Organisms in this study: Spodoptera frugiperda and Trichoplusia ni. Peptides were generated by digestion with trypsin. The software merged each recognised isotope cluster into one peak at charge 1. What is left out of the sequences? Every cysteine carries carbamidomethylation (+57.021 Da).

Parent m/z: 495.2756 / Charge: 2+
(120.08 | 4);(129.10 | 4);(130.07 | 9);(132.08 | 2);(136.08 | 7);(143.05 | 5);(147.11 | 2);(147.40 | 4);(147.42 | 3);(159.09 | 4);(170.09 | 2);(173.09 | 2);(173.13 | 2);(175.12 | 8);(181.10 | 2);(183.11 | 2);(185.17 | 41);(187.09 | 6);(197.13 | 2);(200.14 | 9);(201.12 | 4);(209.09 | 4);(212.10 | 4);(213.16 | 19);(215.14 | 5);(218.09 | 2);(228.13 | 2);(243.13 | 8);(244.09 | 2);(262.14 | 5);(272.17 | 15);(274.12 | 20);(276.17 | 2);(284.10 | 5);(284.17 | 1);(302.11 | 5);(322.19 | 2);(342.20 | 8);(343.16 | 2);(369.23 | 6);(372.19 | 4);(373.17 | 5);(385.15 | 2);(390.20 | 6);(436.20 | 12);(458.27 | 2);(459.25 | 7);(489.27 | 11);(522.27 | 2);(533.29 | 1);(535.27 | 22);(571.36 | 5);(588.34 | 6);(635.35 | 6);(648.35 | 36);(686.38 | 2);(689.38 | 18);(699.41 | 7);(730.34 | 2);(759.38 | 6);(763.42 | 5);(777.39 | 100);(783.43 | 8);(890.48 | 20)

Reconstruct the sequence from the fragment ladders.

The 2+ precursor at m/z 495.2756 corresponds to a neutral mass of 988.537 Da.

y ions, from the C-terminus, starting at water plus a proton (19.018):
y1 175.12: +156.10 = R
y2 276.17: +101.05 = T
y3 436.20: +160.03 = C(+57.02)
y4 535.27: +99.07 = V
y5 648.35: +113.08 = L/I
y6 777.39: +129.04 = E
y7 890.48: +113.09 = L/I
MH+ minus the last y ion: 99.06 = V

Reading the b ions from the N-terminus, with a proton (1.007) as the start:
b2 213.16: +212.15 = possibly L/I + V (order not shown)
b3 342.20: +129.04 = E

Matched peptide: VLELVCTR. Calculated mass: 988.538 Da. Note that the steps do not separate L from I.

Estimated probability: 99%
Ions assigned: 175.12 is y1, 276.17 is y2, 436.20 is y3, 535.27 is y4, 648.35 is y5, 777.39 is y6, 890.48 is y7, 213.16 is b2, 342.20 is b3, 759.38 is y6-H2O, 185.17 is a2, 215.14 is internal LE-CO, 243.13 is internal LE